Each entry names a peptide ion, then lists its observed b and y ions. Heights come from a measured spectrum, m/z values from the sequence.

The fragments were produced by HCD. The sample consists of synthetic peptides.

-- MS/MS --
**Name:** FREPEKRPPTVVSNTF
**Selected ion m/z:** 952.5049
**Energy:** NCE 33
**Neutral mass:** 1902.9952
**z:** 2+
   mass/charge      INTENSITY            ion
       267.134             11             y2
       304.177             27             b2
       433.219             46             b3
       619.836              3          b10²⁺
       659.315             45             b5
       669.370              8          b11²⁺
       718.904              9          b12²⁺
       762.420              4          b13²⁺
       787.410              9             b6
       800.920              5          y14²⁺
       819.442             12          b14²⁺
       869.965             10          b15²⁺
       878.971            100          y15²⁺
       943.511             71             b7
       961.499             45             y9
      1117.600              8            y10
      1245.695             40            y11
      1471.790             38            y13
      1600.833             15            y14

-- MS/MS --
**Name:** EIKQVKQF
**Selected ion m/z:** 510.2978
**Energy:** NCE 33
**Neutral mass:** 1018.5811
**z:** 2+
   mass/charge      INTENSITY            ion
       166.086             95             y1
       243.134             18             b2
       294.145             78             y2
       371.229             11             b3
       389.235             86           y6²⁺
       422.240             88             y3
       427.758             43           b7²⁺
       445.777             36           y7²⁺
       499.287             57             b4
       521.308             46             y4
       598.356             46             b5
       649.367             58             y5
       726.451             39             b6
       777.462            100             y6
       854.509             11             b7

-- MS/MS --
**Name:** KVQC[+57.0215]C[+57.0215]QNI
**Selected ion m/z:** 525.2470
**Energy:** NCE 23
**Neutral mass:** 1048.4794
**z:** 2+
   mass/charge      INTENSITY            ion
       132.102             26             y1
       228.171             19             b2
       246.145             54             y2
       338.649              3           b5²⁺
       356.229             86             b3
       374.203              9             y3
       402.678             18           b6²⁺
       459.700            100           b7²⁺
       516.260             56             b4
       534.234             13             y4
       676.291             27             b5
       694.265             26             y5
       804.349             78             b6
       822.323              7             y6
       918.392             59             b7

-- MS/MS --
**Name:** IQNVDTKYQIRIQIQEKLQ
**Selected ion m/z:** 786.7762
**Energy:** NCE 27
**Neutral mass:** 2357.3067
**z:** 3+
   mass/charge      INTENSITY            ion
       147.076             80             y1
       242.150             76             b2
       260.160             36             y2
       356.193             40             b3
       388.255             16             y3
       455.261             16             b4
       517.298              4             y4
       570.288              8             b5
       578.346              4           y9²⁺
       634.888              4          y10²⁺
       698.917              8          y11²⁺
       736.915              4          b12²⁺
       758.441              8             y6
       780.449             40          y12²⁺
       800.944              8          b13²⁺
       844.496             12          y13²⁺
       857.486             12          b14²⁺
       886.499              4             y7
       895.020             28          y14²⁺
       921.515             20          b15²⁺
       952.534             52          y15²⁺
       962.494              8             b8
       986.037             48          b16²⁺
      1002.068             24          y16²⁺
      1050.084             64          b17²⁺
      1059.089            100          y17²⁺
      1106.626             20          b18²⁺

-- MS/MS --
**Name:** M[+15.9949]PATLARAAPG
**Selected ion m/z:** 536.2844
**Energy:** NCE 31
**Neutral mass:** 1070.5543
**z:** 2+
   mass/charge      INTENSITY            ion
       173.092            100             y2
       244.129              6             y3
       245.095             40             b2
       316.133             24             b3
       379.205              4           b7²⁺
       414.723              7           b8²⁺
       417.180             10             b4
       450.242             21           b9²⁺
       462.767             10          y10²⁺
       471.267              5             y5
       542.305             42             y6
       655.389             40             y7
       756.436             72             y8
       827.473             62             y9
       899.477             35             b9
       924.526             29            y10

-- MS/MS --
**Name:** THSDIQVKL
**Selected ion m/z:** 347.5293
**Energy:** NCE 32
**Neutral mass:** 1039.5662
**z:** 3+
   mass/charge      INTENSITY            ion
       132.102             10             y1
       239.114            100             b2
       260.197             47             y2
       326.146             15             b3
       359.265             11             y3
       441.173             87             b4
       487.324              2             y4
       554.257              8             b5

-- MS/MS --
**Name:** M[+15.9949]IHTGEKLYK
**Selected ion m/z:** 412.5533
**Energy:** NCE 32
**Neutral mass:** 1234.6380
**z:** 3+
   mass/charge      INTENSITY            ion
       147.113             95             y1
       212.134              5           y3²⁺
       276.181              8           y4²⁺
       310.176            100             y2
       369.213              8           y6²⁺
       398.186             12             b3
       419.737             22           y7²⁺
       423.260             58             y3
       463.742              2           b8²⁺
       488.267             53           y8²⁺
       544.809              7           y9²⁺
       551.355             17             y4
       680.398              5             y5
       685.297              7             b6
       737.419             20             y6
       813.392              3             b7
       838.467             25             y7

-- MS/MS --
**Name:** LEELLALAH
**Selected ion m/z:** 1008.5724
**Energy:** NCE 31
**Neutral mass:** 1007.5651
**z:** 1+
   mass/charge      INTENSITY            ion
       156.077             65             y1
       227.114             56             y2
       243.134             30             b2
       340.198             57             y3
       372.177             80             b3
       411.235             53             y4
       485.261             69             b4
       524.319             21             y5
       598.345             34             b5
       637.403             10             y6
       669.382            100             b6
       782.466             19             b7
       853.503             11             b8

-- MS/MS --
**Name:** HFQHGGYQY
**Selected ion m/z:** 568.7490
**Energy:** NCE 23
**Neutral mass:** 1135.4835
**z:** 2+
   mass/charge      INTENSITY            ion
       182.081              6             y1
       285.135              5             b2
       310.140              8             y2
       332.651              1           b6²⁺
       413.193              2             b3
       414.183              8           b7²⁺
       473.203              2             y3
       478.212            100           b8²⁺
       550.252              7             b4
       587.246              3             y5
       607.274              2             b5
       664.295              4             b6
       724.305              3             y6
       827.358             17             b7
       852.363              3             y7
       955.417              6             b8
       999.432              6             y8

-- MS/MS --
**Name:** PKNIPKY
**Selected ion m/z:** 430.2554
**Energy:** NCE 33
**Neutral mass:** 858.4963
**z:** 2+
   mass/charge      INTENSITY            ion
       182.081             26             y1
       226.155            100             b2
       310.176             19             y2
       339.719             14           b6²⁺
       340.198             29             b3
       381.729              7           y6²⁺
       407.229             82             y3
       453.282             25             b4
       520.313              7             y4
       550.335              7             b5
       634.356             14             y5
       678.430              2             b6
       762.451             19             y6

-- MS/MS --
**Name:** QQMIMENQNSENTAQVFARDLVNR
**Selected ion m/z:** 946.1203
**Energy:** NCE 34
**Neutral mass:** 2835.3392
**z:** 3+
   mass/charge      INTENSITY            ion
       175.119             62             y1
       257.124             44             b2
       289.162             18             y2
       388.165             36             b3
       501.314             67             y4
       616.341             17             y5
       644.860             19          y11²⁺
       695.383             16          y12²⁺
       752.405             32          y13²⁺
       860.442             31          y15²⁺
       917.464             50          y16²⁺
       981.493             20          y17²⁺
      1038.515             69          y18²⁺
      1103.036             30          y19²⁺
      1168.556            100          y20²⁺
      1225.098             34          y21²⁺
      1290.618             45          y22²⁺

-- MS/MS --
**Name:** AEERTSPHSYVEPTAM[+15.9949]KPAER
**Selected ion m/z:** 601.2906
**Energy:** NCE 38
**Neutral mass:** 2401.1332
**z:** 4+
   mass/charge      INTENSITY            ion
       175.119             15             y1
       201.087              4             b2
       236.629              6           y4²⁺
       300.677              2           y5²⁺
       304.162              2             y2
       337.659              3           b6²⁺
       374.195              2           y6²⁺
       375.199              8             y3
       386.185              3           b7²⁺
       409.713              1           y7²⁺
       454.715             19           b8²⁺
       460.237              1           y8²⁺
       472.251            100             y4
       486.231              1             b4
       498.231             31           b9²⁺
       508.763              8           y9²⁺
       579.762             19          b10²⁺
       587.278              2             b5
       600.346             17             y5
       629.297             19          b11²⁺
       674.310             23             b6
       693.818             33          b12²⁺
       742.344              3          b13²⁺
       743.348              1          b20³⁺
       747.382              5             y6
       771.363              2             b7
       792.868              1          b14²⁺
       818.419              3             y7
       908.422              5             b8
       919.467              1             y8
       995.454              2             b9
      1016.519              5             y9
      1158.517              2            b10
      1257.586              2            b11
      1386.628              5            b12

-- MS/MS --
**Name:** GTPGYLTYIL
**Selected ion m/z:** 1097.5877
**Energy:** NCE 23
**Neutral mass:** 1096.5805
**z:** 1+
   mass/charge      INTENSITY            ion
       589.298             16             b6
       690.346             24             b7
       853.409             56             b8
       939.519             86             y8
       966.493            100             b9